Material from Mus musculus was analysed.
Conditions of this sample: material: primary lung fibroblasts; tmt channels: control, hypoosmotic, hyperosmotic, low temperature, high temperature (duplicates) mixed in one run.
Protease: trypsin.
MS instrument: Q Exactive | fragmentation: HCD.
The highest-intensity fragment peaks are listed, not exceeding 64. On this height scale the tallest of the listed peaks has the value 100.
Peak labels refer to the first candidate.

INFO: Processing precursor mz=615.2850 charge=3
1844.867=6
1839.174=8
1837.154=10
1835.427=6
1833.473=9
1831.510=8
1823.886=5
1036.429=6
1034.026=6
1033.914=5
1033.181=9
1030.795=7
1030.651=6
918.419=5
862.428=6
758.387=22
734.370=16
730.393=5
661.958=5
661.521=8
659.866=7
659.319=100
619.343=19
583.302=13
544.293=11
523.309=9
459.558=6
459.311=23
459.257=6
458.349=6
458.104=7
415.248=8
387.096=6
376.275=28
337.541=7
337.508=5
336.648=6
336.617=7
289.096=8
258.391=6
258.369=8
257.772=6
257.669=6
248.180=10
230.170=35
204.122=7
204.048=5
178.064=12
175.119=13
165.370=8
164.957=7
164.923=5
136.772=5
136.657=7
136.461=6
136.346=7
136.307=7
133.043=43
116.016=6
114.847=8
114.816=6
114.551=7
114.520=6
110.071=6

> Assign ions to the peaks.
376.275 [y1 +K(tmt)], 523.309 [y2 +M(ox)], 415.248 [b2 +(tmt)-AN], 544.293 [b3 +E], 659.319 [b4 +D], 758.387 [b5 +V], 918.419 [b6 +C(cam)], 459.311 [y2-64], 619.343 [y3-64], 734.370 [y4-64], 862.428 [y5-64], 730.393 [a5], 133.043 [C(cam) immonium], 230.170 [intact tag]

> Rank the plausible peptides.
(tmt)-ANEDVC(cam)QDC(cam)M(ox)K(tmt) 99%

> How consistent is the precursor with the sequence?
Computed m/z 615.2845, giving +0.9 ppm error.

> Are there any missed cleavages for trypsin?
No missed cleavages.

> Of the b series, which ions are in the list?
b2, b3, b4, b5 and b6.